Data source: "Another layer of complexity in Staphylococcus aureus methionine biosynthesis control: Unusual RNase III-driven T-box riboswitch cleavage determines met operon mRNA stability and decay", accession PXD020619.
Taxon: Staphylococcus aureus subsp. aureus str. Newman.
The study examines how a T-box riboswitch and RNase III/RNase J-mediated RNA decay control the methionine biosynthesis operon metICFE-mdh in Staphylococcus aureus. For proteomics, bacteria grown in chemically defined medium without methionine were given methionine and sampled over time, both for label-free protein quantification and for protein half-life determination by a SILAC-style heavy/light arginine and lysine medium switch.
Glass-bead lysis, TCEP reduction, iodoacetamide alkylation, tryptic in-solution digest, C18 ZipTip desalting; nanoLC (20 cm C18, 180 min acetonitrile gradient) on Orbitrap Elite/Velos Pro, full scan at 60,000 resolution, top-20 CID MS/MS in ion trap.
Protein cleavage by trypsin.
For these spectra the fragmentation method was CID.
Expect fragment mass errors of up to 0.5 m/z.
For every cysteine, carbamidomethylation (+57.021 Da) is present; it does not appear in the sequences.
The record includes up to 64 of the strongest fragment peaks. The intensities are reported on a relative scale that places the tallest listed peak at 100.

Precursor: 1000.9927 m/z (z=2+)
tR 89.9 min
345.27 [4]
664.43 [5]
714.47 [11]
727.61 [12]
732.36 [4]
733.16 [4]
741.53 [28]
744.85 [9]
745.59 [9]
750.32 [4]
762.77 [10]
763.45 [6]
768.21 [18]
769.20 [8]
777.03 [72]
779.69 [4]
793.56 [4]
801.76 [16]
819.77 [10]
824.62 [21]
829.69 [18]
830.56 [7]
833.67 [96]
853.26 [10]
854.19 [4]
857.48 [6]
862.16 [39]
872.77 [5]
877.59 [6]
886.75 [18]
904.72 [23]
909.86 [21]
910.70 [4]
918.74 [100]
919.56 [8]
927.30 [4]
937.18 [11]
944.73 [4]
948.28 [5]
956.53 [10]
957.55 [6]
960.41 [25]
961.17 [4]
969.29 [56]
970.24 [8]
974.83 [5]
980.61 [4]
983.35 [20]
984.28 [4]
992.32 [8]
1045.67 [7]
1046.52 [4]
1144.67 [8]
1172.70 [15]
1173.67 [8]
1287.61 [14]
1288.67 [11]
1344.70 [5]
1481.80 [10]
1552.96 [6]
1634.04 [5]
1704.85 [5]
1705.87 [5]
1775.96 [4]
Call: KPAALNM(+15.99)DVTDDGHAIGLF
Confidence: near certain
Monoisotopic mass: 1999.9673 Da
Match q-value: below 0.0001
Organism: Staphylococcus aureus
Fragment matches:
714.47 y7
741.53 b14^2
777.03 b15^2
824.62 b16-H2O^2
829.69 y8 or a8
833.67 b16^2
853.26 y16^2 or b17-H2O^2
857.48 b8
862.16 b17^2
918.74 b18^2
937.18 y18^2
956.53 b9
957.55 b9 isotope
1045.67 y10
1046.52 y10 isotope
1172.70 b11
1173.67 b11 isotope
1287.61 b12
1288.67 b12 isotope
1344.70 b13
1481.80 b14
1552.96 b15
1705.87 b17-NH3
1775.96 y17